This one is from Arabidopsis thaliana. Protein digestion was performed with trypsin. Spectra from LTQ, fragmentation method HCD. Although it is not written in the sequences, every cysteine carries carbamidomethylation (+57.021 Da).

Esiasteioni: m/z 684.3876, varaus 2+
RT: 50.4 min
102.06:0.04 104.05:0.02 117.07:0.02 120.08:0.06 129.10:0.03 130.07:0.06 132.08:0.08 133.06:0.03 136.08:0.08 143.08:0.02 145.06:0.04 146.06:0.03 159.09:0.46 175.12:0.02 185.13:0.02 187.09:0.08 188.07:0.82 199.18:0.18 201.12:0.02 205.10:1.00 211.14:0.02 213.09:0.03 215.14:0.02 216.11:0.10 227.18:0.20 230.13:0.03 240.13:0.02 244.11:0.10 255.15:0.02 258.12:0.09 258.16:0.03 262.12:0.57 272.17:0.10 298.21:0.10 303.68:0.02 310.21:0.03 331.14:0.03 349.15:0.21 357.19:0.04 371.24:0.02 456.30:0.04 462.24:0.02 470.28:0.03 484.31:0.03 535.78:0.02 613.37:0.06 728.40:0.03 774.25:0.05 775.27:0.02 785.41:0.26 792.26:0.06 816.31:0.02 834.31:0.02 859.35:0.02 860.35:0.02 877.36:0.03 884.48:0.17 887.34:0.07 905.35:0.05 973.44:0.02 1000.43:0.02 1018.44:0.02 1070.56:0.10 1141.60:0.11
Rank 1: LLAWVGDEIVPR
Certainty: 0.99
Mods: none | Intensity explained: 32% | Order taken from the database: E8-I9
Ion assignments: 175.12 [y1], 272.17 [y2], 371.24 [y3], 613.37 [y5], 728.40 [y6], 785.41 [y7], 884.48 [y8], 1070.56 [y9], 1141.60 [y10], 227.18 [b2], 298.21 [b3], 255.15 [y2-NH3], 199.18 [a2], 310.21 [internal IVP], 357.19 [internal AWV], 470.28 [internal LAWV], 102.06 [Imm-E], 159.09 [Imm-W]